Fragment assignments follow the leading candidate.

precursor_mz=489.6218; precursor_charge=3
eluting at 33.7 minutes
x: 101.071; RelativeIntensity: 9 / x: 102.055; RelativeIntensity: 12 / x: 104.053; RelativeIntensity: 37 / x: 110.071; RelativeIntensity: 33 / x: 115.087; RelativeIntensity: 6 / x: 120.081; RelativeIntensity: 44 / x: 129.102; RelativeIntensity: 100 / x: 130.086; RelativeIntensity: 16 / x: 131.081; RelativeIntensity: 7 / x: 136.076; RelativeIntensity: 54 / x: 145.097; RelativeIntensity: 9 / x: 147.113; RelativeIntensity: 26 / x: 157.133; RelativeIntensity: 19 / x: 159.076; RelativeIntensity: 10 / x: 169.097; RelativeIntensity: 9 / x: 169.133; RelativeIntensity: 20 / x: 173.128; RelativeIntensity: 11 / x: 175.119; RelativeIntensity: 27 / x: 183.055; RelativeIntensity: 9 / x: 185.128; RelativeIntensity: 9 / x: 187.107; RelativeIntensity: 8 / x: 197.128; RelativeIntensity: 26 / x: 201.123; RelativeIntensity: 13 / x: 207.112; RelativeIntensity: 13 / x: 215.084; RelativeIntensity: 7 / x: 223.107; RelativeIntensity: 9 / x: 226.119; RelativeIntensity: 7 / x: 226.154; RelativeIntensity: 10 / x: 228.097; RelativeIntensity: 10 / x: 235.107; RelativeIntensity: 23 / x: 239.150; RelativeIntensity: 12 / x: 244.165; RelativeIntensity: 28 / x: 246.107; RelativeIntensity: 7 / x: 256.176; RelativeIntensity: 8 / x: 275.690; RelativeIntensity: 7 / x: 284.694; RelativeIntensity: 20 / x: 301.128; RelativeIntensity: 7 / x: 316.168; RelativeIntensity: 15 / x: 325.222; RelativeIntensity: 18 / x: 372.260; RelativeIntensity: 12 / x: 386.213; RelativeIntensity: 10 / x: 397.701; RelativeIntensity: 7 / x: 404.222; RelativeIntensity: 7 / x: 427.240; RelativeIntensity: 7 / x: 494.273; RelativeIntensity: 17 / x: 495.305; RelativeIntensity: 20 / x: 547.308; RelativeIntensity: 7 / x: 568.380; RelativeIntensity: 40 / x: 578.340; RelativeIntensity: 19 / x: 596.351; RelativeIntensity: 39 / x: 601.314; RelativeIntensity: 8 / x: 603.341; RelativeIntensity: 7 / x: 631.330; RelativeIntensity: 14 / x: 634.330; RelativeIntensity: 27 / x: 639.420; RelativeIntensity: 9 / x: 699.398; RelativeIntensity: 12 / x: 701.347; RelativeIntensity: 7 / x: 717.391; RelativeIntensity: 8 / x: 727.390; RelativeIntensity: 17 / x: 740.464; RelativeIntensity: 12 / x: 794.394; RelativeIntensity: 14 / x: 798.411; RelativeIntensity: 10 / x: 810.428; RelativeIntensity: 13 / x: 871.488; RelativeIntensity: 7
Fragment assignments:
y1: 147.113
y2: 244.165
y3: 372.260
y5: 568.380
y5 2+: 284.694
y6: 639.420
y7: 740.464
b2: 256.176
b5: 495.305
b6: 596.351
b7: 727.390
y1-H2O: 129.102
y1-NH3: 130.086
y2-H2O: 226.154
b2-NH3: 239.150
b2-NH3 2+: 120.081
b6-H2O: 578.340
b8-H2O: 810.428
b12-H2O 2+: 603.341
a7: 699.398
internal PVK: 325.222
imm. M: 104.053
Likeliest peptide: VRPAATMTAPVKPK, 99%
Modified residues: none | Formula: C65H115N19O17S | Precursor error: -0.2 ppm | Backbone bonds with an ion: 9 of 13 | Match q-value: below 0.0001 | From protein: 205 kDa microtubule-associated protein (Map205, P23226) | Residues whose order the peaks leave open: V1-R2, P3-A5, P10-V11

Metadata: The sample was prepared from Drosophila melanogaster. Peptides were produced with trypsin as the protease. Note that the data were acquired on Q Exactive with HCD fragmentation.